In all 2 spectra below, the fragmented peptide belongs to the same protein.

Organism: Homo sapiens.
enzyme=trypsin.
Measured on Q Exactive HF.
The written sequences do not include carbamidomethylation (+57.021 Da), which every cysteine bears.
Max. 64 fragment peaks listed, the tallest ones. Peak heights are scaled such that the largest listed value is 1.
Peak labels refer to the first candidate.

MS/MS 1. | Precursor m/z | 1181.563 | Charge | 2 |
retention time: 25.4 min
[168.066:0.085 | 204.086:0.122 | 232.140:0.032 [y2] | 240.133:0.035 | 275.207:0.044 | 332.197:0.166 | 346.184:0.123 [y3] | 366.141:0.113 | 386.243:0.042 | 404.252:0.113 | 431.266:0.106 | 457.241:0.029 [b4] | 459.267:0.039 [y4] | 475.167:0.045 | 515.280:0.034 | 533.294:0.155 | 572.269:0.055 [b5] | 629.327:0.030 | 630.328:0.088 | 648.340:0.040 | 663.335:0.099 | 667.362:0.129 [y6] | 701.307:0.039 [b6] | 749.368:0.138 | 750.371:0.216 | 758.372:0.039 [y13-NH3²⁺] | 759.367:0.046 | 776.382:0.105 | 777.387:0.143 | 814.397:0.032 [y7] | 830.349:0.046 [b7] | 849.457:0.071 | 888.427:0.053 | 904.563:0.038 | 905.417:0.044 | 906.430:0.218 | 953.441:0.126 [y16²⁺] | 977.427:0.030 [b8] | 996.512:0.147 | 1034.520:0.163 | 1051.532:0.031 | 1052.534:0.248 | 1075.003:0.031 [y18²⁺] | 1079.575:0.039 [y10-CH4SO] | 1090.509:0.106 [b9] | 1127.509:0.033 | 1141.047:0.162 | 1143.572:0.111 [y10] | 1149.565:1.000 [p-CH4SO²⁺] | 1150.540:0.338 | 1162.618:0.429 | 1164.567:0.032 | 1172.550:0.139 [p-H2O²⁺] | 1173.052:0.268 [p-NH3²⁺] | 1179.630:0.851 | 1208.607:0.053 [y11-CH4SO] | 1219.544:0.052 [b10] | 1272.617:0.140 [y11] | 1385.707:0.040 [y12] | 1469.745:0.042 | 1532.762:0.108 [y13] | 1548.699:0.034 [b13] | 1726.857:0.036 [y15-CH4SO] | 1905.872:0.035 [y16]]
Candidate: VNKDDEEFIESNKM[Oxidation]HAINGR
Est. probability: 0.99
Not ruled out: none

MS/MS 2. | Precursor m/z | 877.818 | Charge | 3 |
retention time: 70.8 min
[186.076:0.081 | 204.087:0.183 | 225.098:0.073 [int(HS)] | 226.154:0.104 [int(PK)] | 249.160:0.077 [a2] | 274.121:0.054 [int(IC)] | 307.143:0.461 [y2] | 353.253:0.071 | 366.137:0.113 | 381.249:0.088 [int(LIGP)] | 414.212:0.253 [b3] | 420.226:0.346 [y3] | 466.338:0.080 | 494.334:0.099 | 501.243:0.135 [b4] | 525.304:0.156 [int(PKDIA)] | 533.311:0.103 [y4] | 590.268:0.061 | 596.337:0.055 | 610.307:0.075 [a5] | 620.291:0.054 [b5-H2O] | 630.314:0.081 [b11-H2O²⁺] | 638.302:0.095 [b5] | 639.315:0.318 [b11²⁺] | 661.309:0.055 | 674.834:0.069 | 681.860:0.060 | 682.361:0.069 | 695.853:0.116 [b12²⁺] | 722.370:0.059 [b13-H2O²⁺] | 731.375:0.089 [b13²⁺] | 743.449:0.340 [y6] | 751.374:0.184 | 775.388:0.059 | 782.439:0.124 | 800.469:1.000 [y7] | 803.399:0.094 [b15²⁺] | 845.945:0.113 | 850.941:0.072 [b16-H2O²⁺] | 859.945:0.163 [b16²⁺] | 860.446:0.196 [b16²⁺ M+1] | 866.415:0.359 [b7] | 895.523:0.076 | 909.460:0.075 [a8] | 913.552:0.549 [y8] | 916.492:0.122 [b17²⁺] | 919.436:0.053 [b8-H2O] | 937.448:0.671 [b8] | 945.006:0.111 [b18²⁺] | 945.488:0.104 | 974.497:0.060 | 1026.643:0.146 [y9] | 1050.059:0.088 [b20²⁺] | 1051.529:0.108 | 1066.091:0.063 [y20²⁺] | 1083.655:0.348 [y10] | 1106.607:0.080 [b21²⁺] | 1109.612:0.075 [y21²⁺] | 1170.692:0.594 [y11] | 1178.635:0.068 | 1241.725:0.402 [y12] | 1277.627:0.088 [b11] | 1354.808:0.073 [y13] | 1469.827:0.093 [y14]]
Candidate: IYHSHIDAPKDIASGLIGPLIICK
Est. probability: 0.99
Not ruled out: none

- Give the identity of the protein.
  Ceruloplasmin (CP, P00450).

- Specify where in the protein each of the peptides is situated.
  IYHSHIDAPKDIASGLIGPLIICK (178-201), VNKDDEEFIESNKMHAINGR (945-964).

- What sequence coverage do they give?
  A total of 44 of 1065 residues (4%).